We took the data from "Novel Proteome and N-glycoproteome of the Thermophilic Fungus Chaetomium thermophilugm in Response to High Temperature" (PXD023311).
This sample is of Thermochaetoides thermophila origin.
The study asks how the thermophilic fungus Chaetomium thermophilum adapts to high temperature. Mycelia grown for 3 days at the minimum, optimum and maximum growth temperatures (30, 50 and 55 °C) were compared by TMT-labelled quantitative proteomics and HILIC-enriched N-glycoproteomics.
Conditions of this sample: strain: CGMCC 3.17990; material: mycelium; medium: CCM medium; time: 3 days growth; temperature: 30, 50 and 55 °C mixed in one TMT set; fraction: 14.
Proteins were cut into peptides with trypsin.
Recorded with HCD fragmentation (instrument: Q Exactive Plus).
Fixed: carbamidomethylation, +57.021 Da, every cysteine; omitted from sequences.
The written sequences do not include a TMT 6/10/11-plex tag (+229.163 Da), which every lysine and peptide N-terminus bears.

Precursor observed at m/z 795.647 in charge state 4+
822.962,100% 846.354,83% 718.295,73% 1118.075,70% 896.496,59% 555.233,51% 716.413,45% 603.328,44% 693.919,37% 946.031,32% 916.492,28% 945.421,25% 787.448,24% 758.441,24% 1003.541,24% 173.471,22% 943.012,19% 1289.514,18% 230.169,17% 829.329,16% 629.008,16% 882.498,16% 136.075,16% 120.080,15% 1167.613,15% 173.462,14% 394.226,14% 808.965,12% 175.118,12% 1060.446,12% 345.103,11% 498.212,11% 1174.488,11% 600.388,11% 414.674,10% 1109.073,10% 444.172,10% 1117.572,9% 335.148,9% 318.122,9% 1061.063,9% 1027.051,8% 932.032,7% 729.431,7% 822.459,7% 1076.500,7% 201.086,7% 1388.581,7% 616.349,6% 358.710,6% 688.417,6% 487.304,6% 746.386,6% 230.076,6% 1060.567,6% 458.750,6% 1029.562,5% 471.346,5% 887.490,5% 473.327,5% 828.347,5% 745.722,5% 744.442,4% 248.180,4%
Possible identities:
#1 TGTGGLAELKEEFVDNDVQYGYCR - confident, 99%
Modifications: only the fixed ones; Molecular formula: C133[13C]8H217N33[15N]2O46S; Calculated mass: 3178.5647 Da; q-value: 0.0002; Species: Chaetomium thermophilum; Order not shown by the fragments: T1-G5, L9-K10
Matched peaks: 175.118 -> y1 | 335.148 -> y2 | 498.212 -> y3 | 555.233 -> y4 | 718.295 -> y5 | 846.354 -> y6 | 945.421 -> y7 | 1060.446 -> y8 | 1174.488 -> y9 | 1289.514 -> y10 | 1388.581 -> y11 | 603.328 -> b5 | 716.413 -> b6 | 787.448 -> b7 | 916.492 -> b8 | 693.919 -> b10 2+ | 758.441 -> b11 2+ | 822.962 -> b12 2+ | 896.496 -> b13 2+ | 946.031 -> b14 2+ | 1003.541 -> b15 2+ | 1060.567 -> b16 2+ | 1118.075 -> b17 2+ | 1167.613 -> b18 2+ | 318.122 -> y2-NH3 | 829.329 -> y6-NH3 | 887.490 -> b13-H2O 2+ | 1109.073 -> b17-H2O 2+ | 688.417 -> a6 | 201.086 -> int. AE | 230.076 -> int. DN | 345.103 -> int. DND | 444.172 -> int. VDND | 471.346 -> int. LK | 487.304 -> int. KE | 600.388 -> int. ELK | 616.349 -> int. KEE | 729.431 -> int. ELKE | 120.080 -> imm. F | 136.075 -> imm. Y | 230.169 -> whole tag | 1061.063 -> b16 2+ iso1